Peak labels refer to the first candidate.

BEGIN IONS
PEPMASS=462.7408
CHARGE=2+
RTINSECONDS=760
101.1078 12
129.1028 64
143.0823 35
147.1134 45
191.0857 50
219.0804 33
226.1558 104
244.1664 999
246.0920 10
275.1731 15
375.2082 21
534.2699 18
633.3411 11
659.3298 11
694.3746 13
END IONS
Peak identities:
147.1134 y1
694.3746 y6
129.1028 y1-H2O
101.1078 Imm-K
Top candidate: TEEIAYAK
Chance of being right: 90%
Modifications: none | Calculated monoisotopic mass: 923.4600 Da | Error: +7.6 ppm | Share of listed intensity explained: 9% | Observed mass: 923.467 Da | Order not shown by the fragments: T1-E2, E3-A7

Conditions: The study covers Nitratidesulfovibrio vulgaris str. Hildenborough and Methanococcus maripaludis S2. Recorded for this sample: material: whole cells; medium: CCMA medium, anaerobic, 37 °C; time: stationary phase. The digest was prepared with trypsin. The mass spectrometer used was Orbitrap Exploris 480, with HCD as the fragmentation method.